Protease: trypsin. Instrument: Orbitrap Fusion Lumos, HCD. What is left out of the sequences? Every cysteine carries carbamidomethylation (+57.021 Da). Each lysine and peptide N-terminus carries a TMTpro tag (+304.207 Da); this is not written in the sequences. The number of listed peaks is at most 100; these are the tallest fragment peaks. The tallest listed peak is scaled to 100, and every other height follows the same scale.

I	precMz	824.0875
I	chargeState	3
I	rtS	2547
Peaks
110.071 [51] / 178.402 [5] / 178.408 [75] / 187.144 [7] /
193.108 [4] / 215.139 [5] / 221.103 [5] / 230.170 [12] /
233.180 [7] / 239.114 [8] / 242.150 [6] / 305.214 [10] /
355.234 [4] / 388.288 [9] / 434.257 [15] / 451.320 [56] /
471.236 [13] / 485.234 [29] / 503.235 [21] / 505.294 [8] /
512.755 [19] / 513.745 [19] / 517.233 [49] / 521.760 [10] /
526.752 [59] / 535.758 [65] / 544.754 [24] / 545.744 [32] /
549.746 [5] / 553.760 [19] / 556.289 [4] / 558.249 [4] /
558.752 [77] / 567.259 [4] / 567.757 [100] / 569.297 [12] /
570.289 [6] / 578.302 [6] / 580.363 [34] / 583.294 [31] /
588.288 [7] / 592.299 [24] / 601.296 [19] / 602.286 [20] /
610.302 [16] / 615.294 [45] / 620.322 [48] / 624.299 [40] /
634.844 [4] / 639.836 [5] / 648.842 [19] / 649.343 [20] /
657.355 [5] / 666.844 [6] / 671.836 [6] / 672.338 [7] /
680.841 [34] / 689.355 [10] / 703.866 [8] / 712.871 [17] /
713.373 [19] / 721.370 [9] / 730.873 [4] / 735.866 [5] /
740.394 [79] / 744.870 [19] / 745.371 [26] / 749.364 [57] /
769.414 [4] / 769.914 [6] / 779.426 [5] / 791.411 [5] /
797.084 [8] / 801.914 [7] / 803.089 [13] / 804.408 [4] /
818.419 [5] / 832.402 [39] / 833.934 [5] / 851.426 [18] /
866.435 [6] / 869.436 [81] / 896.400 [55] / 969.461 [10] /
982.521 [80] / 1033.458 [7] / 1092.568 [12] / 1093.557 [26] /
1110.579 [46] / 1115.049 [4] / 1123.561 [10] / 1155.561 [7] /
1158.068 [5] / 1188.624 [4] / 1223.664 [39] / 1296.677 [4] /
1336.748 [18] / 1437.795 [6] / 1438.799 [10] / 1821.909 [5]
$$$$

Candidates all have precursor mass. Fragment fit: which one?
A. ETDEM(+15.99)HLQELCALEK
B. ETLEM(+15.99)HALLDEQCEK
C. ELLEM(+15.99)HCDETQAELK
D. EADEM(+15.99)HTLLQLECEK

D
A count of matched b and y ions gives 3 for A, 5 for B, 2 for C and 20 for D.

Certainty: very strong
Labelled peaks: imm. H 110.071, internal TL-CO 187.144, internal TL 215.139, internal HT-H2O 221.103, internal HT 239.114, internal LQ 242.150, whole tag 305.214, internal LLQ 355.234, b1+ 434.257, y1+ 451.320, b2+ 505.294, b6++ 517.233, b7-H2O++ 558.752, b7++ 567.757, y2+ 580.363, b8-H2O++ 615.294, b3+ 620.322, b8++ 624.299, b9-H2O++ 671.836, b9-H2O++ M+1 672.338, b9++ 680.841, a4+ 721.370, b10-H2O++ 735.866, y3+ 740.394, b10++ 744.870, b10++ M+1 745.371, b4+ 749.364, precursor-NH3+++ 818.419, b5-CH4SO+ 832.402, y4-H2O+ 851.426, y4+ 869.436, b5+ 896.400, b6-CH4SO+ 969.461, y5+ 982.521, b6+ 1033.458, y6-H2O+ 1092.568, y6-NH3+ 1093.557, y6+ 1110.579, y7+ 1223.664, b9-CH4SO+ 1296.677, y8+ 1336.748, y9+ 1437.795, y9+ M+1 1438.799